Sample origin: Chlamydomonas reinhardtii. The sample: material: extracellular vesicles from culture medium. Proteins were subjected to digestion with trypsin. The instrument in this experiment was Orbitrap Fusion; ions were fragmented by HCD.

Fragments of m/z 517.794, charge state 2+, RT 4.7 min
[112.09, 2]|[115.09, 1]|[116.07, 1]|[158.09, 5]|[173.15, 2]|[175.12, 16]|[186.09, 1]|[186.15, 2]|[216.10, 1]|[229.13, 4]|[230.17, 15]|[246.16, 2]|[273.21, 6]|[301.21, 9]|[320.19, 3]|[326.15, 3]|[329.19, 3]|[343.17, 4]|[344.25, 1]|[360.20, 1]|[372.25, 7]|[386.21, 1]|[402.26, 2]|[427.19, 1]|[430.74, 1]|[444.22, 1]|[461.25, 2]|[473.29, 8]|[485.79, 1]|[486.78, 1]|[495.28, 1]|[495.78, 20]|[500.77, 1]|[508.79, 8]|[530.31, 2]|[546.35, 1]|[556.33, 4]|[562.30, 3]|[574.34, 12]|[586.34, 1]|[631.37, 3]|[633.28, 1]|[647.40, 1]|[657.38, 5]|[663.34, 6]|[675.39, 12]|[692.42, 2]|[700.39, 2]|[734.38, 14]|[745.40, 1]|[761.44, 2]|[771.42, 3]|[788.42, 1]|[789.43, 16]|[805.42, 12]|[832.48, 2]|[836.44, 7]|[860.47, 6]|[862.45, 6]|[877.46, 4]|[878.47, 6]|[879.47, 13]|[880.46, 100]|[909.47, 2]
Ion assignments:
175.12  y1
246.16  y2
360.20  y3
461.25  y4
562.30  y5
663.34  y6
734.38  y7
301.21  b1
372.25  b2
473.29  b3
574.34  b4
675.39  b5
789.43  b6
860.47  b7
158.09  y1-17
229.13  y2-17
343.17  y3-17
444.22  y4-17
556.33  b4-18
657.38  b5-18
771.42  b6-18
273.21  a1
344.25  a2
546.35  a4
761.44  a6
832.48  a7
508.79  prec-18^2
186.09  int(NA)
216.10  int(TN)
112.09  Imm-R-17
230.17  intact tag
Best match: (tmt)-AATTTNAR
Confidence in the match: high, 99%
Modifications: a TMT 6/10/11-plex tag on the N-terminus
Calculated mass: 1033.5719 Da
Share of listed intensity explained: 47%
Bond coverage: 7 of 7
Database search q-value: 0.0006
Protein: Uncharacterized protein (CHLRE_16g680250v5, A0A2K3CV38)
Location: 119-126
Protein's organism: Chlamydomonas reinhardtii
Observed mass: 1033.573 Da